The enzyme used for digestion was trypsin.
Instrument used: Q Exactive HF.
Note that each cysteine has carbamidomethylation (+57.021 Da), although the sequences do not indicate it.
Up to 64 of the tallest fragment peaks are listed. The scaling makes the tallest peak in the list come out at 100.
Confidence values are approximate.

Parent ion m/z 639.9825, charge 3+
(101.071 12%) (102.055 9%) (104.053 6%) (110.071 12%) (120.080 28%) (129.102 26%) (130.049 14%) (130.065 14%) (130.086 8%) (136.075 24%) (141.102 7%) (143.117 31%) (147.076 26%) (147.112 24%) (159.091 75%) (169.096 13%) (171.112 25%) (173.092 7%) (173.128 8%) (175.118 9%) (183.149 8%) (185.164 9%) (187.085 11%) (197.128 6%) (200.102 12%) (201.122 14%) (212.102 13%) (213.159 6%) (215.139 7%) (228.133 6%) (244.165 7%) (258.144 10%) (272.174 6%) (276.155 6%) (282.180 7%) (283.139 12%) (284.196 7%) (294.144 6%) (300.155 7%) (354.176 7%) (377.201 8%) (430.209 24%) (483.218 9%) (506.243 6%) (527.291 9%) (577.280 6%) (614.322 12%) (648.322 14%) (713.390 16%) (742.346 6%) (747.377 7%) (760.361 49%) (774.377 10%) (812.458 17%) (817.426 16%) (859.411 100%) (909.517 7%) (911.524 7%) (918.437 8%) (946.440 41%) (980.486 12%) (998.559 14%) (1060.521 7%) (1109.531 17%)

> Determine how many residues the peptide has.
A total of 17 residues.

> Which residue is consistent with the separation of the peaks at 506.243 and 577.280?
Delta = 71.037; match: alanine (A) (residue mass 71.037).

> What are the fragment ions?
147.112 is y1, 276.155 is y2, 377.201 is y3, 506.243 is y4, 577.280 is y5, 648.322 is y6, 859.411 is y8, 430.209 is y8^2, 760.361 is b7, 946.440 is b8, 129.102 is y1-18, 130.086 is y1-17, 258.144 is y2-18, 742.346 is b7-18, 283.139 is internal-PNA, 354.176 is internal-PNAA, 483.218 is internal-PNAAE, 102.055 is immonium E, 159.091 is immonium W

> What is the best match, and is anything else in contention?
  KCVDSGLWIPNAAETEK	secure

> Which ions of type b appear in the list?
b7 and b8.

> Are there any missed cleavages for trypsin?
Cleavage did not occur after K1; the total is 1.